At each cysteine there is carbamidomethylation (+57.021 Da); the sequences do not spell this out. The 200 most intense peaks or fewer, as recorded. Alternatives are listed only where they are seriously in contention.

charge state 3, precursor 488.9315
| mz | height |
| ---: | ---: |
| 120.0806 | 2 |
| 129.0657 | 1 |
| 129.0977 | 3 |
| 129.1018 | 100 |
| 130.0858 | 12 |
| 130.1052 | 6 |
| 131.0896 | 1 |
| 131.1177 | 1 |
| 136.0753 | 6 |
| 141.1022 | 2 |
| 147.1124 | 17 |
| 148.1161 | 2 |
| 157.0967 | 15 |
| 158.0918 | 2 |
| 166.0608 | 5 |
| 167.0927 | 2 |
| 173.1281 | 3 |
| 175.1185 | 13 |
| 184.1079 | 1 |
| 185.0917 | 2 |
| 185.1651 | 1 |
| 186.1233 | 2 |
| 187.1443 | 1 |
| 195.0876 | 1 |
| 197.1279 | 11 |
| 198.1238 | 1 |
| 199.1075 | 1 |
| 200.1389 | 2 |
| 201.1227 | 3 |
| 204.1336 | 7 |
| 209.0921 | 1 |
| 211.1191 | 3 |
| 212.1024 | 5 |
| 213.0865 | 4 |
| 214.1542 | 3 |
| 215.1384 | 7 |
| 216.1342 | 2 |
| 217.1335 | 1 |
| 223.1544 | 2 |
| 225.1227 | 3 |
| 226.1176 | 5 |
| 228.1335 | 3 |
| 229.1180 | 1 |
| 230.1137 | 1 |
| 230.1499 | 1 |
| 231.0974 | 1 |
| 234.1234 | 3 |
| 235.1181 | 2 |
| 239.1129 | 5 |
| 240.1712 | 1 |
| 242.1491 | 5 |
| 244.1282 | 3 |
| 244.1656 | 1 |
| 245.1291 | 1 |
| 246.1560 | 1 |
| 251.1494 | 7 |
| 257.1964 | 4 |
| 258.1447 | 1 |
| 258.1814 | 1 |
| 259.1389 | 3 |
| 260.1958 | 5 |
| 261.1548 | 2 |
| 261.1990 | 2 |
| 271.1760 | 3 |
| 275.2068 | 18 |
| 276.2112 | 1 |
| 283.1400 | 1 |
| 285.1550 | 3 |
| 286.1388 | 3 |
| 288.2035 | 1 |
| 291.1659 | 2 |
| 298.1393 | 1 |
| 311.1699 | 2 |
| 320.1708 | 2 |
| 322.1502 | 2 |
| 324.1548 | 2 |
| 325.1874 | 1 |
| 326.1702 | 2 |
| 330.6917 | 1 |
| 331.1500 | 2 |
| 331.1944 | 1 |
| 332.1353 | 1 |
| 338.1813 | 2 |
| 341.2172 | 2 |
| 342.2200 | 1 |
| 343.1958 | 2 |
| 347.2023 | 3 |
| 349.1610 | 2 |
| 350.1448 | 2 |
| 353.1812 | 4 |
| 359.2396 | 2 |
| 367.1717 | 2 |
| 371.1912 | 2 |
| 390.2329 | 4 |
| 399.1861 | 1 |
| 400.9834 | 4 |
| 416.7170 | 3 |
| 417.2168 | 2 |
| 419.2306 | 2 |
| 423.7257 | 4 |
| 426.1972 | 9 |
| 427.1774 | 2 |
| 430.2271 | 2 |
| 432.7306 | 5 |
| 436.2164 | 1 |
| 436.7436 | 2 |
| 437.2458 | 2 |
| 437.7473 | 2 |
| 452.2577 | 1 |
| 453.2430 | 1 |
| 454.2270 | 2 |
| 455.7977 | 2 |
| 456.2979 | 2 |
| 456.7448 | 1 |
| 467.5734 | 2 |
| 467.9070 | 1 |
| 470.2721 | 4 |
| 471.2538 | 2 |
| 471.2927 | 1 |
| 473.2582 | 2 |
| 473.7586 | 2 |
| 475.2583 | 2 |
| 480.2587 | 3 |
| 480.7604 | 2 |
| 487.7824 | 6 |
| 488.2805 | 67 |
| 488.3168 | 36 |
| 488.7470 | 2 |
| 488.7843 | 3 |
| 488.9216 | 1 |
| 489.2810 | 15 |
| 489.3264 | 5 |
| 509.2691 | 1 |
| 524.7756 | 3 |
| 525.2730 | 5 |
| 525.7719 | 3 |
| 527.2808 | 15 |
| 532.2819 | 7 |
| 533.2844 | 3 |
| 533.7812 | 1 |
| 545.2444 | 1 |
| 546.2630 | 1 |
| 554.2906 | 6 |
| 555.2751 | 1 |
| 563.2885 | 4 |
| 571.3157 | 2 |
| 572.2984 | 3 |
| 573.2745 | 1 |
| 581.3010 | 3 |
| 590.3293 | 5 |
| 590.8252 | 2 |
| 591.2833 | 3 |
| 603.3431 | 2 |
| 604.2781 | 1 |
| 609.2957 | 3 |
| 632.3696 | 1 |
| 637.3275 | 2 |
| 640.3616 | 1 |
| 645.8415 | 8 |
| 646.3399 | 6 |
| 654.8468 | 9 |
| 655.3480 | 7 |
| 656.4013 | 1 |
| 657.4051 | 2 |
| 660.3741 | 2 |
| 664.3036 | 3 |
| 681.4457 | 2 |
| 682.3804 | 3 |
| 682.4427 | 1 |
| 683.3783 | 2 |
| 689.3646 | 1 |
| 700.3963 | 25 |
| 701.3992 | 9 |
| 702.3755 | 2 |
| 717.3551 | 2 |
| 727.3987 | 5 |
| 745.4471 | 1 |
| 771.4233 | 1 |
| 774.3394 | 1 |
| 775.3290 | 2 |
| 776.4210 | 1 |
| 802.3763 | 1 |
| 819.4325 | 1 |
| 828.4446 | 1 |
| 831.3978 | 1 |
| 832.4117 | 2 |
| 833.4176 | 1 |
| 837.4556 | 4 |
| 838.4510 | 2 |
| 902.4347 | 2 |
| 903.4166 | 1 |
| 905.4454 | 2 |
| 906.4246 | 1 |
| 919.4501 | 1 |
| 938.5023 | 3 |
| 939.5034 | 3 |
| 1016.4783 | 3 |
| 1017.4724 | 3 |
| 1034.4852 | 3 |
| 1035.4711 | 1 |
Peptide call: GVQ[Deamidated]LQTHPNVDKK, 95%
Mods: deamidation on Q3
Chemical formula: C63H105N19O21
Calculated mass: 1463.7732 Da
Error: -0.4 ppm
Matched intensity: 44%
Bond coverage: 9 of 12
From protein: Coatomer subunit delta (ARCN1, P48444)
Position in protein: 324-336
Residues whose order the peaks leave open: G1-V2, L4-Q5, N9-V10
Ion assignments: 129.10 -> a2; 130.09 -> y1-NH3; 130.11 -> a2 iso1; 131.09 -> y1-NH3 iso1; 147.11 -> y1; 148.12 -> y1 iso1; 157.10 -> b2; 184.11 -> int. PN-CO; 201.12 -> int. VQ[Deamidated]-CO; 211.12 -> int. TH-CO; 212.10 -> int. PN; 214.15 -> int. LQ-CO; 216.13 -> int. DK-CO; 229.12 -> int. VQ[Deamidated]; 230.11 -> int. QT; 235.12 -> int. HP; 239.11 -> int. TH; 242.15 -> int. LQ; 244.13 -> int. DK; 257.20 -> y2-H2O; 258.14 -> a3; 258.18 -> y2-NH3; 275.21 -> y2; 276.21 -> y2 iso1; 286.14 -> b3; 311.17 -> int. PNV; 325.19 -> int. LQT-H2O; 343.20 -> int. LQT; 349.16 -> int. HPN; 367.17 -> int. QTH; 371.19 -> int. Q[Deamidated]LQ; 390.23 -> y3; 419.23 -> y7²⁺; 426.20 -> int. PNVD; 471.29 -> y4-H2O; 480.26 -> int. LQTH; 509.27 -> b5-H2O; 524.78 -> y9-H2O²⁺; 525.27 -> y9-NH3²⁺; 525.77 -> y9-NH3²⁺ iso1; 527.28 -> b5; 554.29 -> int. PNVDK; 590.33 -> y10²⁺; 603.34 -> y5; 645.84 -> y11-H2O²⁺; 646.34 -> y11-H2O²⁺ iso1; 654.85 -> y11²⁺; 655.35 -> y11²⁺ iso1; 682.38 -> y6-H2O; 683.38 -> y6-H2O iso1; 700.40 -> y6; 701.40 -> y6 iso1; 837.46 -> y7; 938.50 -> y8; 939.50 -> y8 iso1

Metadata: Organism of origin: Homo sapiens. Recorded for this sample: clinical group: histologically normal; time: fetal; material: liver; extract: basic reversed-phase peptide fractionation; method: basic reversed-phase fractionation, LTQ Orbitrap Elite; fraction: 33. Digestion enzyme: trypsin. Note that fragmentation was by HCD.